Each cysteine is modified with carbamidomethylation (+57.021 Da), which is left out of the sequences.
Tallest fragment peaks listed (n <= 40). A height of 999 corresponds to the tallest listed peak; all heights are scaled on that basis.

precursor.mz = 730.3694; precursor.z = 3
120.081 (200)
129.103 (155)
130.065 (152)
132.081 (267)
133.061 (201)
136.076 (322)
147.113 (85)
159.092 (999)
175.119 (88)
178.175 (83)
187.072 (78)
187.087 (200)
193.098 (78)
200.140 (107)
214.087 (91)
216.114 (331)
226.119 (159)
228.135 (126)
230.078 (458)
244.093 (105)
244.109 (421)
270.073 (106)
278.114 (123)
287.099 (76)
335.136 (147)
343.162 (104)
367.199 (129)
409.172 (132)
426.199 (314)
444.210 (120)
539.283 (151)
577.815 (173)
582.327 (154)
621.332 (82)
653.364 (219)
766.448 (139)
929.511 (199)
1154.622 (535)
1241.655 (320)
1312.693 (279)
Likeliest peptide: GWWGYNLASPQYLASKGYK (secure)
Modified residues: none; Theoretical neutral mass: 2188.0742 Da; Error: +5.6 ppm; Intensity explained: 63%; Bonds covered: 10 of 18; Measured neutral mass: 2188.086 Da
Peak assignments:
120.081 (200) (n/a)
129.103 (155) (y1-H2O+)
130.065 (152) (n/a)
132.081 (267) (n/a)
133.061 (201) (n/a)
136.076 (322) (imm(Y))
147.113 (85) (y1+)
159.092 (999) (imm(W))
175.119 (88) (n/a)
178.175 (83) (n/a)
187.072 (78) (n/a)
187.087 (200) (n/a)
193.098 (78) (n/a)
200.140 (107) (NL-CO internal)
214.087 (91) (n/a)
216.114 (331) (a2+)
226.119 (159) (PQ internal)
228.135 (126) (NL internal)
230.078 (458) (n/a)
244.093 (105) (n/a)
244.109 (421) (b2+)
270.073 (106) (n/a)
278.114 (123) (YN internal)
287.099 (76) (n/a)
335.136 (147) (GYN internal)
343.162 (104) (n/a)
367.199 (129) (y3+)
409.172 (132) (n/a)
426.199 (314) (n/a)
444.210 (120) (n/a)
539.283 (151) (n/a)
577.815 (173) (y10++)
582.327 (154) (y5+)
621.332 (82) (y11++)
653.364 (219) (y6+)
766.448 (139) (y7+)
929.511 (199) (y8+)
1154.622 (535) (y10+)
1241.655 (320) (y11+)
1312.693 (279) (y12+)

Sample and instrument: The sample was digested using trypsin. Spectra were recorded on Orbitrap Fusion Lumos using HCD fragmentation.